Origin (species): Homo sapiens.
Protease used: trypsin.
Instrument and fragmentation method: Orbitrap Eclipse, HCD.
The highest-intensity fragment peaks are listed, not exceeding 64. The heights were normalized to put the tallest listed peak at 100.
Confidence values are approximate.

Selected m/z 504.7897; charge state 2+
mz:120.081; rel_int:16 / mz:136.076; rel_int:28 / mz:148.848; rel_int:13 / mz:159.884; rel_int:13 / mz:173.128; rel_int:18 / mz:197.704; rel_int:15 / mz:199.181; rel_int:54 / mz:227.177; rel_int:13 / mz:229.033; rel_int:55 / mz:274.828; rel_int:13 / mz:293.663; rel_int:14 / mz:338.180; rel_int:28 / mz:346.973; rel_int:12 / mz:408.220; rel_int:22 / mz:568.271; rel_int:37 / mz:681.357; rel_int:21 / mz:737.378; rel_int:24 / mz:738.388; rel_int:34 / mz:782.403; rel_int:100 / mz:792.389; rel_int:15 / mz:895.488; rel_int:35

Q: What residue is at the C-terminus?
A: Arginine, i.e. R.

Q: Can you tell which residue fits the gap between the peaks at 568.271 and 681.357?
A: It works out to 113.086, which fits leucine or isoleucine (L/I) (residue mass 113.084).

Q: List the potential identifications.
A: {"ILTLTEYR": "99%"}

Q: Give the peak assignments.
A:
136.076,Imm-Y
199.181,a2
227.177,b2
338.180,y2
568.271,y4
681.357,y5
782.403,y6
895.488,y7

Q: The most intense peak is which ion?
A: m/z 782.403 is y6: the last 6 residues (TLTEYR), charge 1+.